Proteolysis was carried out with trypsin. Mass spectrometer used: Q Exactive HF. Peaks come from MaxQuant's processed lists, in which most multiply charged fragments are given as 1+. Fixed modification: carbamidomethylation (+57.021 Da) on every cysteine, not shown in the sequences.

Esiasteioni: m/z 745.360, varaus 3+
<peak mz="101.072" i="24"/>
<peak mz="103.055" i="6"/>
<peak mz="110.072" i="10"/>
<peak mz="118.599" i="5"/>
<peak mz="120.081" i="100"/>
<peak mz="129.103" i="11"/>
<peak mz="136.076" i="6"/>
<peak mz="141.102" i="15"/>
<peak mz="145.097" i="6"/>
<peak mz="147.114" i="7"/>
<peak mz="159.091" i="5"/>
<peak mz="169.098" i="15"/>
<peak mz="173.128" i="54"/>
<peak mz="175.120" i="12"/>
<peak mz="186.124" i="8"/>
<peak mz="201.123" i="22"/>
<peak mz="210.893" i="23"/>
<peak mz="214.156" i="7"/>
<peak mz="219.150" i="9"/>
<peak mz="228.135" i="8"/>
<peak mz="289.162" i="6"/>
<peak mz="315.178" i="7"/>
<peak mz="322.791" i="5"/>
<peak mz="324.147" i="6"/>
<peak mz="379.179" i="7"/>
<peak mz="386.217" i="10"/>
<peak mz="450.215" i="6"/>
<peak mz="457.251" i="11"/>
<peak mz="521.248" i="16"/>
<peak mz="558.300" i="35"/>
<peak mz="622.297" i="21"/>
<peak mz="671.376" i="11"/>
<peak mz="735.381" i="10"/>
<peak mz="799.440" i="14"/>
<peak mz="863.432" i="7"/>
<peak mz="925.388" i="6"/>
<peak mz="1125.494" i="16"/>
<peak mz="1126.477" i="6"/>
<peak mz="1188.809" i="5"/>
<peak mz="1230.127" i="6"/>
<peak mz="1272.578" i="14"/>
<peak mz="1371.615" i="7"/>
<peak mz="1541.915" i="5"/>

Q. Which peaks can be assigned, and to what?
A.
101.072 immonium Q
110.072 immonium H
120.081 immonium F
159.091 immonium W
173.128 a2
175.120 y1
201.123 b2
228.135 internal VQ
315.178 y3-CH4SO
324.147 internal WH
379.179 y3
386.217 y4-CH4SO
450.215 y4
457.251 y5-CH4SO
521.248 y5
558.300 y6-CH4SO
622.297 y6
735.381 y7
799.440 y8-CH4SO
863.432 y8
1125.494 b10
1272.578 b11
1371.615 b12

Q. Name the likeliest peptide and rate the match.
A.
1. SIADWHESAQFVQITAAGM[Oxidation]R (confidence 99%)

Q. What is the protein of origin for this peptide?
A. Inosine-5'-monophosphate dehydrogenase (guaB, Q0KA41), residues 449 to 468.

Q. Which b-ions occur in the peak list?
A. b2, b10, b11 and b12.